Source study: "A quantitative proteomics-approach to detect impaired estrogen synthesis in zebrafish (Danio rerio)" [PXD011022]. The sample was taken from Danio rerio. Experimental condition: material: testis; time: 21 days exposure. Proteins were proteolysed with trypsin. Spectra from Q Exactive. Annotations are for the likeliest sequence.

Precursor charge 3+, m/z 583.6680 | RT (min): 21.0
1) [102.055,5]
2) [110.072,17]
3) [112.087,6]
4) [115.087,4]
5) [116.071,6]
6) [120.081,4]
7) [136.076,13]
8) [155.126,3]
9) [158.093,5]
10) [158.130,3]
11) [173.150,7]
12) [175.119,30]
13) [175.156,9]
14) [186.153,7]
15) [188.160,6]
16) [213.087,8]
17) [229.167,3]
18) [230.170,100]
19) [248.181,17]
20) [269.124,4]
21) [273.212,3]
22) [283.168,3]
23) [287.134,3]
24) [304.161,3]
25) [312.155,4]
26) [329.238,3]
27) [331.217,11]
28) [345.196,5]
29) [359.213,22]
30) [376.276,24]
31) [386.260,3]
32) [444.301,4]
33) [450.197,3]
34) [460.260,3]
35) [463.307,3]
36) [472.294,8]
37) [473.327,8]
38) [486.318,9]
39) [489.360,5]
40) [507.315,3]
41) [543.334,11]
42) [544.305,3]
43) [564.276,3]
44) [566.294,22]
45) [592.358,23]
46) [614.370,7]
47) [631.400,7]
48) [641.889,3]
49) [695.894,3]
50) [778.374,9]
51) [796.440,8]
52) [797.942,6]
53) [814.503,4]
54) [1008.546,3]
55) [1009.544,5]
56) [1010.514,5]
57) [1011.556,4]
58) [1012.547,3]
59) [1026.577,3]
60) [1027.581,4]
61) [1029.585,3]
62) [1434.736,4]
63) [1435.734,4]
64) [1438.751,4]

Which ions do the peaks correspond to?
y1 (175.119), y2 (304.161), y4 (566.294), y6 (778.374), y10 2+ (695.894), b1 (359.213), b2 (472.294), b3 (543.334), b4 (614.370), b5 2+ (486.318), b7 2+ (592.358), b8 2+ (641.889), y1-NH3 (158.093), y2-NH3 (287.134), y3-NH3 (450.197), a1 (331.217), a2 (444.301), int PDV (312.155), Imm-E (102.055), Imm-R-NH3 (112.087), Imm-Y (136.076), intact tag (230.170)

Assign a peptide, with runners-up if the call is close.
(tmt)-ELAAK(tmt)PDVYER
Est. probability: 99%
Alternatives: -